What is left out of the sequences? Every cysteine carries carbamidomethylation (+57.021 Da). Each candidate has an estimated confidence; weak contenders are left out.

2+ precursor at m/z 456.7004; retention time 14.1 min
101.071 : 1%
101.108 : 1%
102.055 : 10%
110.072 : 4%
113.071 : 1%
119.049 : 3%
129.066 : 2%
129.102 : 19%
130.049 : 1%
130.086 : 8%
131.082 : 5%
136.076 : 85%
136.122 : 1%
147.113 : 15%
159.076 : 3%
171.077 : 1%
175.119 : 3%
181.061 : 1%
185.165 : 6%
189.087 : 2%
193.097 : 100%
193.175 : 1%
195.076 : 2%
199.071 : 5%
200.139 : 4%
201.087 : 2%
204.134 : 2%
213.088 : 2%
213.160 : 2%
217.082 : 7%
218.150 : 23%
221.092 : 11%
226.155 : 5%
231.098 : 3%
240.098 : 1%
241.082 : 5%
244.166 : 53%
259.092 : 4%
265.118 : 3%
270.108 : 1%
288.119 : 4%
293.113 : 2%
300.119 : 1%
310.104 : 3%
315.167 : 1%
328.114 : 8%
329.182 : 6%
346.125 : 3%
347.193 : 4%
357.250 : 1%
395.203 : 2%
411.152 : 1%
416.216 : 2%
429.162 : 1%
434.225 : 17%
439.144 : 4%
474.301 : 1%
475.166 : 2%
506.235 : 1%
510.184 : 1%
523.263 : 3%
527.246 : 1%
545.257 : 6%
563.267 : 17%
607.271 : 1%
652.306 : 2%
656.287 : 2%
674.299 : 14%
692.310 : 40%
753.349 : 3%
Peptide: GYEESEAK - 0.99
Modifications: none | Mass error: -1.1 ppm | Bonds covered: 6 of 7 | Protein: 5-methyltetrahydropteroyltriglutamate--homocysteine methyltransferase (metE, A0AAP4DIA7) | Species: Bacillus amyloliquefaciens | Precursor neutral mass: 911.386 Da
Explained peaks: 101.108 -> immonium K | 102.055 -> immonium E | 129.102 -> y1-H2O | 130.086 -> y1-NH3 | 136.076 -> immonium Y | 147.113 -> y1 | 189.087 -> ES-CO internal | 193.097 -> a2 | 199.071 -> ES-H2O internal | 200.139 -> y2-H2O | 201.087 -> EA internal | 217.082 -> ES internal | 218.150 -> y2 | 221.092 -> b2 | 231.098 -> EE-CO internal | 241.082 -> EE-H2O internal | 259.092 -> EE internal | 265.118 -> YE-CO internal | 270.108 -> SEA-H2O internal | 288.119 -> SEA internal | 293.113 -> YE internal | 328.114 -> EES-H2O internal | 329.182 -> y3-H2O | 346.125 -> EES internal | 347.193 -> y3 | 416.216 -> y4-H2O | 434.225 -> y4 | 475.166 -> EESE internal | 545.257 -> y5-H2O | 563.267 -> y5 | 674.299 -> y6-H2O | 692.310 -> y6

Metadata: The sample was prepared from Bacillus amyloliquefaciens. Sample conditions: strain: Ba168 (CGMCC 6462); material: culture supernatant proteins; medium: inorganic nitrogen medium (glucose, ammonium sulfate); time: 72 h; extract: ammonium sulfate precipitate, tryptic digest. The sample was digested using trypsin. Data were collected on Q Exactive.